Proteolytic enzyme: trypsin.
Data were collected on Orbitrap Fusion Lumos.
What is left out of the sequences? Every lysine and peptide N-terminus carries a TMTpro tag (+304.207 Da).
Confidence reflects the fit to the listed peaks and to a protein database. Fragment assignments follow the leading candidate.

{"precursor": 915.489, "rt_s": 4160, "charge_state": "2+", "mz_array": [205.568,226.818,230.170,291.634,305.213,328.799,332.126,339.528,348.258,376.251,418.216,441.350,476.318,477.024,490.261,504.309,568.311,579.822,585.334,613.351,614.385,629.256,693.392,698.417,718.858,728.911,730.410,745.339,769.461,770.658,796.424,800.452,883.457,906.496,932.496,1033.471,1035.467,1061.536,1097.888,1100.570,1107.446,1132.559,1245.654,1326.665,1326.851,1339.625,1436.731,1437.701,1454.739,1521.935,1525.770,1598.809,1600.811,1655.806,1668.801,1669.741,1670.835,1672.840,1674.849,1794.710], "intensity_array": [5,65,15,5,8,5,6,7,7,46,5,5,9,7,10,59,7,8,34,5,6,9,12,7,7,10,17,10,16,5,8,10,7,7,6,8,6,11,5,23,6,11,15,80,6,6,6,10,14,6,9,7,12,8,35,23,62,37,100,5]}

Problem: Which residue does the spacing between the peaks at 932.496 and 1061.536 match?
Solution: gap=129.040; residue=glutamate (E); residue mass=129.043

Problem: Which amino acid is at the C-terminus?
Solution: That is arginine (R).

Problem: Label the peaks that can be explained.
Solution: [(585.334, "y5"), (698.417, "y6"), (769.461, "y7"), (1100.570, "y9"), (1326.665, "y11"), (1454.739, "y12"), (376.251, "b1"), (504.309, "b2"), (730.410, "b4"), (932.496, "b5"), (1061.536, "b6"), (1132.559, "b7"), (1245.654, "b8"), (568.311, "y5-17"), (1436.731, "y12-18"), (1437.701, "y12-17"), (718.858, "y12-18^2+"), (348.258, "a1"), (476.318, "a2"), (906.496, "parent-18^2+"), (332.126, "int EW[Oxidation]"), (629.256, "int PEW[Oxidation]EA"), (305.213, "cleaved tag")]

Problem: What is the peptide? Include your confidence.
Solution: AQPEW[Oxidation]EALPAIER, highly likely, 90%

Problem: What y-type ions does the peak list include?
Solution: y5, y6, y7, y9, y11 and y12.

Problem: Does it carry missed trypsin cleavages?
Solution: None present.